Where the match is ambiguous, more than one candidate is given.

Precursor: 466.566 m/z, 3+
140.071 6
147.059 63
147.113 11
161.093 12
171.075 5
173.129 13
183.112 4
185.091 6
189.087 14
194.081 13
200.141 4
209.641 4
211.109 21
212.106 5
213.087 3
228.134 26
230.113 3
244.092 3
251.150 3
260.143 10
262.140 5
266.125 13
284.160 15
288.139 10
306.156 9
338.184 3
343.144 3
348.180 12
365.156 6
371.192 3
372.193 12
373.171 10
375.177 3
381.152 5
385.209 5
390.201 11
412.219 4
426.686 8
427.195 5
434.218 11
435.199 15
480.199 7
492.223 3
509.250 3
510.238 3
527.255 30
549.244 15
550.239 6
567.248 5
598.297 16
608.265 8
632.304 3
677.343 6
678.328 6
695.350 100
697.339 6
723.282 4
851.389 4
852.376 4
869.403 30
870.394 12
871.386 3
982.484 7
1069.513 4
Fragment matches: {"147.113": "y1+", "161.093": "TS-CO internal", "171.075": "TS-H2O internal", "189.087": "TS internal", "200.141": "a2+", "211.109": "b2-NH3+", "228.134": "b2+", "230.113": "QT internal", "244.092": "QD internal", "260.143": "LC[Propionamide]-CO internal", "262.140": "y2+", "266.125": "HQ internal", "288.139": "LC[Propionamide] internal", "306.156": "PAH internal", "343.144": "C[Propionamide]PA internal", "348.180": "y6++", "372.193": "y3-H2O+", "373.171": "y3-NH3+", "381.152": "HQD internal", "390.201": "y3+", "426.686": "y7-NH3++", "434.218": "PAHQ internal", "435.199": "y7++", "509.250": "y4-H2O+", "510.238": "y4-NH3+", "527.255": "y4+", "549.244": "PAHQD internal", "598.297": "y5+", "677.343": "y6-H2O+", "678.328": "y6-NH3+", "695.350": "y6+", "851.389": "y7-H2O+", "852.376": "y7-NH3+", "869.403": "y7+", "982.484": "y8+", "1069.513": "y9+"}
Candidate peptides:
- VQTSLC[Propionamide]PAHQDK	90%
Modified residues: propionamide on C6
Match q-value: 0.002
Residues the ladder does not order: V1-Q2

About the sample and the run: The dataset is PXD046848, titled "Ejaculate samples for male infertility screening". Derived from Homo sapiens. Conditions of this sample: material: seminal plasma; clinical group: healthy normozoospermic fertile. Proteolysis: trypsin. Acquisition was done on Q Exactive HF.